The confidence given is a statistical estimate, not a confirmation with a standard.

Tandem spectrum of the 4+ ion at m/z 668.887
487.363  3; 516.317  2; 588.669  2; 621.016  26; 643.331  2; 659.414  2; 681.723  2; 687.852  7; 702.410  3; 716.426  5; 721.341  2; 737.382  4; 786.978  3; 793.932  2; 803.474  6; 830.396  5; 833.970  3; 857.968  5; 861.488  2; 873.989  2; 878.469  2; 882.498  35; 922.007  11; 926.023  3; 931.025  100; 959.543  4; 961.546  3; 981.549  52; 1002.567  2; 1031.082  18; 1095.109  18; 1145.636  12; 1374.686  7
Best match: VVALTGAVTPPGFRFVVTSNGDVLKK - highly likely
Calculated mass: 2671.5061 Da
Matched intensity: 77%
Observed mass: 2671.519 Da
Residues whose order the peaks leave open: V1-L4, G6-A7, G12-N20, G21-D22, V23-K26
Fragment matches:
487.363  3 "y(4)"; 516.317  2 "?"; 588.669  2 "y(16)+++"; 621.016  26 "y(17)+++"; 643.331  2 "?"; 659.414  2 "y(6)"; 681.723  2 "?"; 687.852  7 "?"; 702.410  3 "?"; 716.426  5 "?"; 721.341  2 "?"; 737.382  4 "?"; 786.978  3 "?"; 793.932  2 "?"; 803.474  6 "?"; 830.396  5 "?"; 833.970  3 "y(15)++"; 857.968  5 "?"; 861.488  2 "?"; 873.989  2 "y(16)-NH3++"; 878.469  2 "?"; 882.498  35 "y(16)++"; 922.007  11 "?"; 926.023  3 "?"; 931.025  100 "y(17)++"; 959.543  4 "?"; 961.546  3 "?"; 981.549  52 "y(18)++"; 1002.567  2 "?"; 1031.082  18 "y(19)++"; 1095.109  18 "y(21)++"; 1145.636  12 "y(22)++"; 1374.686  7 "?"

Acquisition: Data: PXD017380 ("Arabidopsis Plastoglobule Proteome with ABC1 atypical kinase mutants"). Organism: Arabidopsis thaliana. Recorded for this sample: strain: Col-0; time: 2.5 weeks growth; medium: soil, 16 hour photoperiod. The peptides result from digestion with trypsin. Measured on Q Exactive.